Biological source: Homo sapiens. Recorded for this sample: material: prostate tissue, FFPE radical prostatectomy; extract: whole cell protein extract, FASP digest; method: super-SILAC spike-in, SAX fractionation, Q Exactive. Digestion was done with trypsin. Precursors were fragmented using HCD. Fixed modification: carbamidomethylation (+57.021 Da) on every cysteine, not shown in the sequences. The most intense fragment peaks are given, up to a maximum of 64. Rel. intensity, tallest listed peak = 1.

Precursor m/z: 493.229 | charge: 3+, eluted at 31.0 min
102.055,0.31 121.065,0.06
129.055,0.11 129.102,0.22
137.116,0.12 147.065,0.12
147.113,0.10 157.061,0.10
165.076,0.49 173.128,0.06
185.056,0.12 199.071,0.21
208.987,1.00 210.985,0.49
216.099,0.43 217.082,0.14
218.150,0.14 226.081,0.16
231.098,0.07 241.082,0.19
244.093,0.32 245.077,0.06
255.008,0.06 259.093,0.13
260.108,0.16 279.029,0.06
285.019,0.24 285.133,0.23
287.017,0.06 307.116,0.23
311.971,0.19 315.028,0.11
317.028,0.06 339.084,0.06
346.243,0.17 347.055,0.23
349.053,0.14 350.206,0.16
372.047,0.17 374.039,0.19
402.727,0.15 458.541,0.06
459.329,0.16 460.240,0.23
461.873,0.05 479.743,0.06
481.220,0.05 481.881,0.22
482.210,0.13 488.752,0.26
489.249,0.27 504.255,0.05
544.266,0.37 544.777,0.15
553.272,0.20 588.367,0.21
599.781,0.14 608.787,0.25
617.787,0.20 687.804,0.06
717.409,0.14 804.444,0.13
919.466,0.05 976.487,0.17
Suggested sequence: NEEEGN[Deamidated]SEEIKAK
Match probability: 0.99
Lower-ranked matches: none
Mods: deamidation on N6
Calculated monoisotopic mass: 1476.6580 Da
Bond coverage: 11 of 12
Protein's organism: Homo sapiens
Order not shown by the fragments: N1-E2
Peak labels:
102.055: Imm-E
129.102: y(1)-H2O
147.113: y(1)
216.099: a(2)
218.150: y(2)
226.081: b(2)-H2O
244.093: b(2)
346.243: y(3)
350.206: y(6)-H2O²⁺
402.727: y(7)²⁺
459.329: y(4)
460.240: y(8)²⁺
479.743: y(9)-H2O²⁺
488.752: y(9)²⁺
489.249: y(9)²⁺ M+1
544.266: y(10)-H2O²⁺
553.272: y(10)²⁺
588.367: y(5)
608.787: y(11)-H2O²⁺
617.787: y(11)²⁺
717.409: y(6)
804.444: y(7)
919.466: y(8)
976.487: y(9)